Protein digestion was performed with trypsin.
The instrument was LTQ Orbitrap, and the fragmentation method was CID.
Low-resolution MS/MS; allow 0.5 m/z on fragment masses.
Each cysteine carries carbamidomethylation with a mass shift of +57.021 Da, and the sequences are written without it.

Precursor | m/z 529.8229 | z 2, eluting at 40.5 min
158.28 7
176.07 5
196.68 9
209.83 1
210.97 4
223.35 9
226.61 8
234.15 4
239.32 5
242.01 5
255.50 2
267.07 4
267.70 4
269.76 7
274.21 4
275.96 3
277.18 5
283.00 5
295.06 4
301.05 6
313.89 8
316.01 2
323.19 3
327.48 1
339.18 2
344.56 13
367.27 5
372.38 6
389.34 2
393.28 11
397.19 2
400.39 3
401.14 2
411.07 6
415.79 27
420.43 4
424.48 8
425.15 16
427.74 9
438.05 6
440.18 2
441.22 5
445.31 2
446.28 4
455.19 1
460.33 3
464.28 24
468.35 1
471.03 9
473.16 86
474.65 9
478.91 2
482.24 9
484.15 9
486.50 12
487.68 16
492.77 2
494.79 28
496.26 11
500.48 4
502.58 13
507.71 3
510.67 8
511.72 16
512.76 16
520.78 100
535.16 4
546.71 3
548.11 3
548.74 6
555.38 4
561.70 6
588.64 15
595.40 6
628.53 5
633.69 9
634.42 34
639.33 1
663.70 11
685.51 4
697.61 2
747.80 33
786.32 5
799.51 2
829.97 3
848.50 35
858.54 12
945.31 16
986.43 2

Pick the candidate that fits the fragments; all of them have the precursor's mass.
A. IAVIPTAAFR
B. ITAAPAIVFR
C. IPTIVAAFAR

C, sequence IPTIVAAFAR.

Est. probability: 0.99
Peak annotations: {"393.28": "y3", "464.28": "y4", "634.42": "y6", "848.50": "y8", "473.16": "y9^2", "595.40": "b6", "446.28": "y4-H2O", "415.79": "y8-H2O^2", "425.15": "b4 or y8^2", "520.78": "p-H2O^2"}